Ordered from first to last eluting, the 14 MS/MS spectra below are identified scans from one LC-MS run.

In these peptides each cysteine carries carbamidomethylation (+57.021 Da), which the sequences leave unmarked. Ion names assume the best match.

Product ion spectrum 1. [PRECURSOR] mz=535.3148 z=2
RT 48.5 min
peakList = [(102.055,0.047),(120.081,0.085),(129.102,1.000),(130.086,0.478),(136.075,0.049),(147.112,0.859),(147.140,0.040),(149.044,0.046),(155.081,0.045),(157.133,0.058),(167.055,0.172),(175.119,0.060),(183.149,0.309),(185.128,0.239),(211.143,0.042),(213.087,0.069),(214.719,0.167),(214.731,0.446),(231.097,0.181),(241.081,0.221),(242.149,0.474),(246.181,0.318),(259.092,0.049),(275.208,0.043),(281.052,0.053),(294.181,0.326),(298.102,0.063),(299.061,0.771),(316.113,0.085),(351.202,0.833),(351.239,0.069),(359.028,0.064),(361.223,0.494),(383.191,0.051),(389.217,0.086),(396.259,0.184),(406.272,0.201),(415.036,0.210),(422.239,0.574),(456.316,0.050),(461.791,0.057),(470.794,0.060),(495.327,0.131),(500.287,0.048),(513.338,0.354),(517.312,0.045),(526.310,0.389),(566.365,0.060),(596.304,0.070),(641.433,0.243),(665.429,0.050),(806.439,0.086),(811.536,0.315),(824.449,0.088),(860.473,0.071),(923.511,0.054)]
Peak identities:
102.055 a1+
129.102 y1-H2O+
130.086 y1-NH3+
147.112 y1+
231.097 a2+
241.081 b2-H2O+
246.181 y2+
259.092 b2+
298.102 b3-H2O+
316.113 b3+
396.259 internal-LKGP
406.272 y8++
456.316 y4+
461.791 y9-H2O++
470.794 y9++
513.338 y5+
526.310 p-H2O++
596.304 b6-H2O+
641.433 y6+
806.439 b8-H2O+
811.536 y8+
824.449 b8+
923.511 b9+
Match: EEGLKGPIVK (99%)
Modified residues: none
Elemental formula: C48H84N12O15
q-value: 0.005
From protein: Aspartate--tRNA(Asp/Asn) ligase (aspS, B9L9Y6)
Order taken from the database: P7-I8

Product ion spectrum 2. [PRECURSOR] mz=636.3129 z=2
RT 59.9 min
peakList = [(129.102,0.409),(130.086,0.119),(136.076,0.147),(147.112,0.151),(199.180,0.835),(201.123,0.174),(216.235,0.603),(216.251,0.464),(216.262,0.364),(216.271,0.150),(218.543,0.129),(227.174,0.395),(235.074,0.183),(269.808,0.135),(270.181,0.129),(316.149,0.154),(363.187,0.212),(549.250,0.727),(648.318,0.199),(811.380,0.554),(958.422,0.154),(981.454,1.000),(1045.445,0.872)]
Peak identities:
129.102 y1-H2O+
130.086 y1-NH3+
136.076 imm. Y
147.112 y1+
199.180 a2+
201.123 internal-LS
227.174 b2+
235.074 internal-SM(ox)
316.149 y6-NH3++
363.187 y3+
549.250 y5+
648.318 y6+
811.380 y7+
958.422 y8+
981.454 y9-CH4SO+
1045.445 y9+
Match: ILSM(ox)YVGESEK (99%)
Modified residues: oxidation on M4
Elemental formula: C55H90N12O20S
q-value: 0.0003
From protein: Aaa family atpase (NAMH_1424, B9L628)
Order taken from the database: G7-E8, S9-E10

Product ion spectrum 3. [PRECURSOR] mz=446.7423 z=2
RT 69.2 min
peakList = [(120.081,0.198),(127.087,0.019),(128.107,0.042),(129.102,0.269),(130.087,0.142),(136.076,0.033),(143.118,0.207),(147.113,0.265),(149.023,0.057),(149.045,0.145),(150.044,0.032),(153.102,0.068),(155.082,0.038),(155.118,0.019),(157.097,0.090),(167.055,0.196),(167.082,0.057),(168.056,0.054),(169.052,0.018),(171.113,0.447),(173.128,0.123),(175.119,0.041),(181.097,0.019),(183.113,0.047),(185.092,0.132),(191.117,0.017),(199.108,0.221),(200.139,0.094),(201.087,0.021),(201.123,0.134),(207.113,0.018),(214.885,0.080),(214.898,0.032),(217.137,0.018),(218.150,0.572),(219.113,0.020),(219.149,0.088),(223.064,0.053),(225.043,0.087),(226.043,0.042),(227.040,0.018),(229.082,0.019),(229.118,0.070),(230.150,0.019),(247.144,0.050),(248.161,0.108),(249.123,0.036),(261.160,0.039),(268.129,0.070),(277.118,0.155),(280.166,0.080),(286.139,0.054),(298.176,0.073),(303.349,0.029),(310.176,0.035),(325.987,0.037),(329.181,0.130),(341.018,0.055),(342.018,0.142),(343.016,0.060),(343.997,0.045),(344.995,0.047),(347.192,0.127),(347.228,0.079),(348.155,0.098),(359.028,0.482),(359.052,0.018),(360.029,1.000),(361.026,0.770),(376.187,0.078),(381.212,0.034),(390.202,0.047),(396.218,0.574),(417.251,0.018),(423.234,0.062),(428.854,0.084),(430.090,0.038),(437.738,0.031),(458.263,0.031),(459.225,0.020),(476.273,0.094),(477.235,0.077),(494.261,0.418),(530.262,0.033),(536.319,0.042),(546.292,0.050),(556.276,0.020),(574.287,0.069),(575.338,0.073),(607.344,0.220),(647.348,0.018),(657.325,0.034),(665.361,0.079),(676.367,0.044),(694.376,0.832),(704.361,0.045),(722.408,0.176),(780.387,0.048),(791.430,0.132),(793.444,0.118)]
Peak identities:
120.081 imm. F
129.102 y1-H2O+
130.087 y1-NH3+
147.113 y1+
157.097 internal-PS-CO
167.082 internal-PS-H2O
171.113 a2+
181.097 b2-H2O+
185.092 internal-PS
199.108 b2+
200.139 y2-H2O+
201.087 internal-EA
201.123 y2-NH3+
218.150 y2+
249.123 internal-FE-CO
261.160 internal-IF
268.129 b3-H2O+
277.118 internal-FE
280.166 internal-PSI-H2O
286.139 b3+
298.176 internal-PSI
329.181 y3-H2O+
347.192 y3+
348.155 internal-FEA
381.212 b4-H2O+
390.202 internal-IFE
396.218 y7++
437.738 p-H2O++
477.235 y4-NH3+
494.261 y4+
546.292 b5+
574.287 internal-PSIFE
607.344 y5+
657.325 b6-H2O+
676.367 y6-H2O+
694.376 y6+
791.430 y7+
Match: TPSIFEAK (99%)
Modified residues: none
Elemental formula: C41H65N9O13
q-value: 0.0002
From protein: Aspartate amino transferase (NAMH_0469, B9L8C9)
Order taken from the database: none

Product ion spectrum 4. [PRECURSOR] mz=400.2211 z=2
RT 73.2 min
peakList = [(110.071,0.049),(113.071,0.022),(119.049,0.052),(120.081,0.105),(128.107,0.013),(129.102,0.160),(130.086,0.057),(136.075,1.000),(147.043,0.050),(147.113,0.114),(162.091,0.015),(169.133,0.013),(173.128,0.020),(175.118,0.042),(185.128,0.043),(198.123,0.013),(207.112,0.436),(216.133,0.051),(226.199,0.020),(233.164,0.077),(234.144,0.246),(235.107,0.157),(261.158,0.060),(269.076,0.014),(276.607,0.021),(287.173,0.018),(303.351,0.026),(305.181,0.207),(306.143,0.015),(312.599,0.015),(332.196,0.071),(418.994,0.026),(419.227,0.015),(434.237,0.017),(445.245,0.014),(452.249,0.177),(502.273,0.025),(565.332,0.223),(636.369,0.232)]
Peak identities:
120.081 imm. F
129.102 y1-H2O+
130.086 y1-NH3+
136.075 imm. Y
147.113 y1+
185.128 internal-AL
207.112 a2+
216.133 y2-H2O+
233.164 internal-LF-CO
234.144 y2+
235.107 b2+
261.158 internal-LF
287.173 y3-H2O+
305.181 y3+
306.143 internal-FAS
332.196 internal-ALF
419.227 internal-LFAS
434.237 y4-H2O+
452.249 y4+
565.332 y5+
636.369 y6+
Match: YALFASK (99%)
Modified residues: none
Elemental formula: C39H58N8O10
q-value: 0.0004
From protein: Plasma-membrane proton-efflux P-type ATPase (NAMH_0768, B9L963)
Order taken from the database: none

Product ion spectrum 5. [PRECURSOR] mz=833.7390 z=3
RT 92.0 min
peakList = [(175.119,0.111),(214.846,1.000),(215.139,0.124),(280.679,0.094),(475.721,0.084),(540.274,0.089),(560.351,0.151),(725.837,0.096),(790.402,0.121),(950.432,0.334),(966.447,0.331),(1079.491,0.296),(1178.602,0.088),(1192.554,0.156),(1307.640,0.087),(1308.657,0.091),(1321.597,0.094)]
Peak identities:
175.119 y1+
215.139 a2+
280.679 y5++
475.721 y8++
540.274 b9++
560.351 y5+
790.402 y7+
950.432 y8+
966.447 b8+
1079.491 y9+
1178.602 b10+
1192.554 y10+
1307.640 b11+
1321.597 y11+
Match: IETQHEEVLVEIECDDGTVKR (90%)
Modified residues: only the fixed ones
Elemental formula: C104H171N29O40S
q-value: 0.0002
From protein: DNA-directed RNA polymerase subunit beta' (rpoC, B9L7J7)
Order taken from the database: I1-V8, G17-K20

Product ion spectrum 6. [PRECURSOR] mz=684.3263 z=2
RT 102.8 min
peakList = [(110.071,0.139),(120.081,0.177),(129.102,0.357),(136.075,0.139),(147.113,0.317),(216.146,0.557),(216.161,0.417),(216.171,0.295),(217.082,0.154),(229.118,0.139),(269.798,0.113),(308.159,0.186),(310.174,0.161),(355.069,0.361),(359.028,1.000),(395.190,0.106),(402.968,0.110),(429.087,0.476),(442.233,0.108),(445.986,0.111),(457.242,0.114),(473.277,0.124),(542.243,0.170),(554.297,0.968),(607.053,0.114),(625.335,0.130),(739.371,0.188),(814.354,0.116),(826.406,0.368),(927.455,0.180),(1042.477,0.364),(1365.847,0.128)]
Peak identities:
120.081 imm. F
129.102 y1-H2O+
136.075 imm. Y
147.113 y1+
217.082 internal-DT
229.118 internal-LD
308.159 b3-H2O+
310.174 y2+
457.242 y3+
542.243 b5+
554.297 y4+
625.335 y5+
739.371 y6+
814.354 b8+
826.406 y7+
927.455 y8+
1042.477 y9+
Match: (pyro)-QTLDTSNAPFYK (99%)
Modified residues: cyclisation to pyroglutamate on the N-terminus
Elemental formula: C62H90N14O21
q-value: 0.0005
From protein: Acetyl-coenzyme A synthetase (acsA, B9L9V3)
Order taken from the database: Q1-L3

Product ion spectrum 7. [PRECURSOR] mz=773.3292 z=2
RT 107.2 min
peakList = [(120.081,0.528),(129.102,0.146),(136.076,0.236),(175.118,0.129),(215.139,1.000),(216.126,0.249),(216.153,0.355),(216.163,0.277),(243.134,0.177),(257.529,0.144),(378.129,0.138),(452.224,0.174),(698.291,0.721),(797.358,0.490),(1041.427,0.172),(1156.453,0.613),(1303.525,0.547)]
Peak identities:
120.081 imm. F
136.076 imm. Y
175.118 y1+
215.139 a2+
243.134 b2+
378.129 internal-FDD
452.224 y3+
698.291 y5+
797.358 y6+
1041.427 y8+
1156.453 y9+
1303.525 y10+
Match: EIFDDEVMDNYR (99%)
Modified residues: none
Elemental formula: C66H96N16O25S
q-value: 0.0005
From protein: Tetrahydrodipicolinate N-succinyltransferase (NAMH_1583, B9L6I2)
Order taken from the database: E1-I2, D5-E6, M8-D9, N10-Y11

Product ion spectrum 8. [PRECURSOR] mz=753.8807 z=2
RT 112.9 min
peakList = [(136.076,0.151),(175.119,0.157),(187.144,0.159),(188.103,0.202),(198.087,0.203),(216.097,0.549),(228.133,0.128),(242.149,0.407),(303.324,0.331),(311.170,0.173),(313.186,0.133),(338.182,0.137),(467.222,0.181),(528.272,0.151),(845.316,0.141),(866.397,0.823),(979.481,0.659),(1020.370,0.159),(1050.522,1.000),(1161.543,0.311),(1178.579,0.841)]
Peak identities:
136.076 imm. Y
175.119 y1+
188.103 a2+
198.087 b2-H2O+
216.097 b2+
228.133 internal-IN
242.149 internal-IQ
311.170 b3-H2O+
313.186 internal-IQA
338.182 y2+
467.222 y3+
528.272 b5+
866.397 y7+
979.481 y8+
1050.522 y9+
1161.543 y10-NH3+
1178.579 y10+
Match: NTIQAIINGDEYR (99%)
Modified residues: none
Elemental formula: C64H103N19O23
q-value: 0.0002
From protein: Methyl-accepting chemotaxis sensory transducer (NAMH_0656, B9L8W0)
Order taken from the database: N1-T2, I7-D10

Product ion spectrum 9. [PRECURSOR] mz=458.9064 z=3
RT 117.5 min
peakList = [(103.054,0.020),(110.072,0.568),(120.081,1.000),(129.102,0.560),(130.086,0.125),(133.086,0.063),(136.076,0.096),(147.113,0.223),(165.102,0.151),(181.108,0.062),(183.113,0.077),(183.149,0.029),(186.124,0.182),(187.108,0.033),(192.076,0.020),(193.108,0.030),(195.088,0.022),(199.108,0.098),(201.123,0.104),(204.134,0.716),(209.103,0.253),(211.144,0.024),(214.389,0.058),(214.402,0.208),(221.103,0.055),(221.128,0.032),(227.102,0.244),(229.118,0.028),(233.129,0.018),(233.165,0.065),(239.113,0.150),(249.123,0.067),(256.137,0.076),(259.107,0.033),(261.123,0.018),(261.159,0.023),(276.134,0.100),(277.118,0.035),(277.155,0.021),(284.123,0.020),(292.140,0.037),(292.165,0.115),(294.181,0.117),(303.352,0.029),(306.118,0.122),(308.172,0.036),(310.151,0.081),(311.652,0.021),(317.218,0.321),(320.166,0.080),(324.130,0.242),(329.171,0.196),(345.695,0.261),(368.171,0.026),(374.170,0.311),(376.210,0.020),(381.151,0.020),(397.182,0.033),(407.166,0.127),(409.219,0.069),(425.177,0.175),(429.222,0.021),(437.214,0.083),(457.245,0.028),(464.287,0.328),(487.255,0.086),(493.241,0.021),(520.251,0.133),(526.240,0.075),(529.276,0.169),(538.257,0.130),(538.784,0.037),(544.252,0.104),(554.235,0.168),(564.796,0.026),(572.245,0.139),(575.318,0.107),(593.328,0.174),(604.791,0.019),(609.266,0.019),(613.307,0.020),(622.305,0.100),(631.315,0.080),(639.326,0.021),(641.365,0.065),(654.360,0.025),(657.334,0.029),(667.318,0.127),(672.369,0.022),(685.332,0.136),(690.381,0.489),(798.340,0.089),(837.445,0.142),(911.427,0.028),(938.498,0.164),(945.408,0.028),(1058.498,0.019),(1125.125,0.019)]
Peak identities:
110.072 imm. H
120.081 imm. F
129.102 y1-H2O+
130.086 y1-NH3+
147.113 y1+
181.108 internal-AH-CO
186.124 y2-H2O+
187.108 y2-NH3+
199.108 internal-PE-CO
201.123 a2+
204.134 y2+
209.103 internal-AH
221.103 internal-HT-H2O
221.128 internal-TF-CO
227.102 internal-PE
229.118 b2+
233.165 internal-FL-CO
239.113 internal-HT
249.123 internal-TF
259.107 internal-EF-H2O
261.159 internal-FL
277.118 internal-EF
292.140 internal-AHT-H2O
310.151 internal-AHT
317.218 y3+
324.130 internal-DAH
345.695 y6++
374.170 internal-FPE
409.219 a4+
425.177 internal-DAHT
437.214 b4+
464.287 y4+
487.255 internal-PEFL
520.251 b5-H2O+
529.276 y9-H2O++
538.257 b5+
564.796 y10-H2O++
575.318 y5-H2O+
593.328 y5+
622.305 y11-H2O++
631.315 y11++
657.334 a6+
667.318 b6-H2O+
672.369 y6-H2O+
685.332 b6+
690.381 y6+
837.445 y7+
911.427 b8+
938.498 y8+
1058.498 b9+
Match: LDAHTFPEFLGK (99%)
Modified residues: none
Elemental formula: C65H95N15O18
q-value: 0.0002
From protein: Sodium/proline symporter (NAMH_0994, B9L9T6)
Order taken from the database: A3-H4

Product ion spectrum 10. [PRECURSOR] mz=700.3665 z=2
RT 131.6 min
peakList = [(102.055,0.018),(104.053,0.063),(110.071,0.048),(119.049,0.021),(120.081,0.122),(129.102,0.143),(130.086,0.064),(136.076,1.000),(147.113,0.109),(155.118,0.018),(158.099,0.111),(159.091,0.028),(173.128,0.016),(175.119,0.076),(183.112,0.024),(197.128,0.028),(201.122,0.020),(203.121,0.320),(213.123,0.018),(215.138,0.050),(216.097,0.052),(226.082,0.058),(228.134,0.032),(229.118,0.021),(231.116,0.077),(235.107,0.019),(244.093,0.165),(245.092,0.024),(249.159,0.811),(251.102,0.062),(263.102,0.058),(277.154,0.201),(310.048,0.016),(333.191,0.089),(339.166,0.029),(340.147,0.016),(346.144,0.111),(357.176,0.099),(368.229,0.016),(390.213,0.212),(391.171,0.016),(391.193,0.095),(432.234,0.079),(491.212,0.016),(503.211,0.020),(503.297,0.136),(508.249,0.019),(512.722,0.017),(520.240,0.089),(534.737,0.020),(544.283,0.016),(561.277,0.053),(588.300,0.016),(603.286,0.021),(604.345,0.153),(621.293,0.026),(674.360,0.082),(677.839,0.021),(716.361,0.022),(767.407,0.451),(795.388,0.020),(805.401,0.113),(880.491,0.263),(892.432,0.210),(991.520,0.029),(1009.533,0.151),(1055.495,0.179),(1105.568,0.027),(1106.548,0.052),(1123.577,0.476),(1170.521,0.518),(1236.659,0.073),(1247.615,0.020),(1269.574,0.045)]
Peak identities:
102.055 imm. E
129.102 y1-H2O+
130.086 y1-NH3+
136.076 imm. Y
147.113 y1+
159.091 imm. W
197.128 internal-TL-H2O
215.138 internal-TL
216.097 internal-NE-CO
226.082 internal-NE-H2O
228.134 internal-LN
244.093 internal-NE
249.159 a2+
277.154 b2+
333.191 y2+
339.166 internal-LNE-H2O
357.176 internal-LNE
390.213 y3+
391.193 b3+
432.234 y7-NH3++
503.211 b4-NH3+
503.297 y4+
520.240 b4+
604.345 y5+
767.407 y6+
880.491 y7+
991.520 y8-H2O+
1009.533 y8+
1105.568 y9-H2O+
1106.548 y9-NH3+
1123.577 y9+
1236.659 y10+
Match: YLNEIYTLGWK (99%)
Modified residues: none
Elemental formula: C68H98N14O18
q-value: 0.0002
From protein: Ribonucleoside-diphosphate reductase (NAMH_0403, B9L868)
Order taken from the database: none
Another precursor seems to contribute: MVDYSMLEWAR/2 at m/z 700.82, with y1+ 175.119, b2+ 231.116, b3+ 346.144, y4+ 561.277, y5+ 674.360, y6+ 805.401, y7+ 892.432, y8+ 1055.495, y9+ 1170.521

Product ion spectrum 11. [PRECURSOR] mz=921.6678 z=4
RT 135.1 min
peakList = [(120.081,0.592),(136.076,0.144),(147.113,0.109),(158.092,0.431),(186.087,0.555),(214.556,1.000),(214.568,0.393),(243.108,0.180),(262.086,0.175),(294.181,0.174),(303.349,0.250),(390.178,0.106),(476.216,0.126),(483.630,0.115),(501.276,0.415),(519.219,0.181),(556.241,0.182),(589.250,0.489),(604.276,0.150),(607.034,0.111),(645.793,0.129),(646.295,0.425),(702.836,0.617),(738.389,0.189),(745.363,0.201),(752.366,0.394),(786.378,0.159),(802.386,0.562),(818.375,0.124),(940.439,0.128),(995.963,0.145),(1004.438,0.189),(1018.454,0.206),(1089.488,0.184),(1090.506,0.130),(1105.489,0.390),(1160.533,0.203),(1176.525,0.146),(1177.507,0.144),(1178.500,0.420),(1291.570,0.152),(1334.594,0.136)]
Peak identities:
120.081 imm. F
136.076 imm. Y
147.113 y1+
158.092 a2+
186.087 b2+
243.108 b3+
294.181 y2+
390.178 b4+
519.219 b5+
556.241 y4+
786.378 b8+
818.375 y6+
940.439 y8-CH4SO+
1004.438 y8+
1105.489 y9+
1176.525 y10+
Match: NAGFEPGIVAM(ox)KVEEADENTGFNAATGEYVDM(ox)FK (90%)
Modified residues: oxidation on M11 and oxidation on M32
Elemental formula: C160H239N39O57S2
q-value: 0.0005
From protein: Chaperonin GroEL (groEL, B9L698)
Order taken from the database: N1-A2, P6-I8, V9-A24, G27-E28, Y29-V30, D31-M32

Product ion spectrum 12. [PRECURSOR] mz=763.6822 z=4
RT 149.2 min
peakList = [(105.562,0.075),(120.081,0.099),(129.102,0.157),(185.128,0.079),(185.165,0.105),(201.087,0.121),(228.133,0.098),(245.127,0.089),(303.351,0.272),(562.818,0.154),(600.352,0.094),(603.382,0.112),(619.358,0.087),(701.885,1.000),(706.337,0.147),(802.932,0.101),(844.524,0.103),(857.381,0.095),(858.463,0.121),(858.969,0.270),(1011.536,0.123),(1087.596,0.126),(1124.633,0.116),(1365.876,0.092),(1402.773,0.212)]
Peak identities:
120.081 imm. F
129.102 y1-H2O+
185.128 internal-AL
201.087 internal-AE
228.133 b2+
245.127 internal-PF
562.818 b10++
603.382 y5+
619.358 b11++
701.885 y13++
844.524 y8+
858.463 y16++
1011.536 b9+
1087.596 y10+
1124.633 b10+
1402.773 y13+
Match: VQQALDKLDLLVIAEPFANEAAVITNKK (90%)
Modified residues: none
Elemental formula: C138H231N35O42
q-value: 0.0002
From protein: Formate dehydrogenase subunit A (NAMH_1307, B9L5R2)
Order taken from the database: V1-Q2, Q3-D9, I13-E15, P16-A18, N19-E20, A21-V23, I24-K28

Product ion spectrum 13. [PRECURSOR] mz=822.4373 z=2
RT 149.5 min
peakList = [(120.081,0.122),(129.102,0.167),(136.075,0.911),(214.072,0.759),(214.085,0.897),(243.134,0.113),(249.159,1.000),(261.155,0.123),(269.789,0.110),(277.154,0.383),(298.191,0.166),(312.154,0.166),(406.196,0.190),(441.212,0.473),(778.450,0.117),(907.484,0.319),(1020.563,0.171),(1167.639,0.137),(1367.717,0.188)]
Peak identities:
120.081 imm. F
129.102 y1-H2O+
136.075 imm. Y
243.134 internal-LE
249.159 a2+
261.155 y2+
277.154 b2+
406.196 b3+
778.450 y6+
907.484 y7+
1020.563 y8+
1167.639 y9+
1367.717 y11+
Match: YLEAFLEYLQINK (99%)
Modified residues: none
Elemental formula: C79H118N16O22
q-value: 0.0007
From protein: Phage integrase (NAMH_0620, B9L8S8)
Order taken from the database: Y1-L2, Y8-I11, N12-K13

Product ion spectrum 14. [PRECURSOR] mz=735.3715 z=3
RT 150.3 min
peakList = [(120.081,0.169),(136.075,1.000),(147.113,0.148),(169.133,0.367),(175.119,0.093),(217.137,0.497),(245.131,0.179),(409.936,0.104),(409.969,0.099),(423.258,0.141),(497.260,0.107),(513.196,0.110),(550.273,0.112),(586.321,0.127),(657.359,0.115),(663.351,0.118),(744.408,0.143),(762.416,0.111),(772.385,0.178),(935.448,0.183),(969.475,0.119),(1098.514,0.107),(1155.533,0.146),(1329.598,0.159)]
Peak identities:
120.081 imm. F
136.075 imm. Y
147.113 y1+
217.137 a2+
245.131 b2+
423.258 y3+
513.196 internal-YYDA
586.321 y4+
657.359 y5+
663.351 b6+
744.408 b7-H2O+
762.416 b7+
772.385 y6+
935.448 y7+
1098.514 y8+
1155.533 y9+
1329.598 y11+
Match: IMLGTFVLSSGYYDAYYLK (99%)
Modified residues: none
Elemental formula: C106H154N20O29S
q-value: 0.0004
From protein: Glutamyl-tRNA(Gln) amidotransferase subunit A (gatA, B9L901)
Order taken from the database: I1-M2, L3-F6, Y17-L18

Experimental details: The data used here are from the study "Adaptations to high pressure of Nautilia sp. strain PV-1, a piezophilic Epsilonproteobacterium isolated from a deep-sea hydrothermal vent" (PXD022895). The sample under study is from Nautilia sp. PV-1. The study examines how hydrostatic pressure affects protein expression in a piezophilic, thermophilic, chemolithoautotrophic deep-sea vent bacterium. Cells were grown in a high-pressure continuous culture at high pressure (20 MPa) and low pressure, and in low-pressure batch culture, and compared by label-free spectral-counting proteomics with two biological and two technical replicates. Experimental condition: strain: PV-1; material: cells; genome: NZ_CP026530. enzyme=trypsin. Mass spectrometer used: Q Exactive HF.